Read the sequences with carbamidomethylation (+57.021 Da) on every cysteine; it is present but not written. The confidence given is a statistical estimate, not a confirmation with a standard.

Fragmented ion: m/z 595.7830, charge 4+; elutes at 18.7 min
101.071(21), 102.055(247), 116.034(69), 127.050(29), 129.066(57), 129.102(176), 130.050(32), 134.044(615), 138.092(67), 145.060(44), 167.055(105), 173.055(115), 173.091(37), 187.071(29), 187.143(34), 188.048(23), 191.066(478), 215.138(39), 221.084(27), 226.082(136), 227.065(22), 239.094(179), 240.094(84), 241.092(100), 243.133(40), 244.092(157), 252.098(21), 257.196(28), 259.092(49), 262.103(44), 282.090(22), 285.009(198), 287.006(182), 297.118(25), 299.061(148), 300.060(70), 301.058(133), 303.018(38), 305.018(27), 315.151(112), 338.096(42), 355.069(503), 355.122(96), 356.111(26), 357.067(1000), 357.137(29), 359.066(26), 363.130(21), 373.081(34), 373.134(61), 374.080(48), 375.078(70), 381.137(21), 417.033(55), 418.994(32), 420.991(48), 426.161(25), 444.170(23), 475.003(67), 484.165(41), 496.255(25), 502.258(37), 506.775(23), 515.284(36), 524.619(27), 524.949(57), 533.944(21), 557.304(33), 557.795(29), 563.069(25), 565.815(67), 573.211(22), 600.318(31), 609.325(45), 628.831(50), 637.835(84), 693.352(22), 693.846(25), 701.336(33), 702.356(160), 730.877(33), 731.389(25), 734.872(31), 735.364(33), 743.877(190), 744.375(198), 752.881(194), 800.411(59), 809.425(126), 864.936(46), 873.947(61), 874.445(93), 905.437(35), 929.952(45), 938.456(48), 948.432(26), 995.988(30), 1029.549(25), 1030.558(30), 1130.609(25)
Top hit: KKASKTAENATSGETLEENEAGD
Chance of being right: 99%
PTMs: none; Theoretical neutral mass: 2379.1038 Da; Precursor mass error: -0.4 ppm; Backbone bonds with an ion: 13 of 22; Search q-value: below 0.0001; Species: Homo sapiens; Order taken from the database: A3-A10, N19-E20
Matched peaks:
134.044,y1
191.066,y2
262.103,y3
257.196,b2
129.102,b2++
515.284,b10++
1130.609,b11
565.815,b11++
609.325,b12++
637.835,b13++
702.356,b14++
752.881,b15++
502.258,b15+++
809.425,b16++
873.947,b17++
938.456,b18++
116.034,y1-H2O
173.055,y2-H2O
244.092,y3-H2O
373.134,y4-H2O
506.775,b10-NH3++
557.304,b11-NH3++
600.318,b12-H2O++
628.831,b13-H2O++
693.352,b14-H2O++
693.846,b14-NH3++
743.877,b15-H2O++
744.375,b15-NH3++
800.411,b16-H2O++
864.936,b17-H2O++
929.952,b18-NH3++
444.170,internal ENEA
102.055,imm(E)
874.445,b17++ isotope

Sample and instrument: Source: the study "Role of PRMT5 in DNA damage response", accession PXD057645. The sample originates from Homo sapiens. Protease for the digest: trypsin. Instrument used: Orbitrap Exploris 240. Fragmentation used: HCD.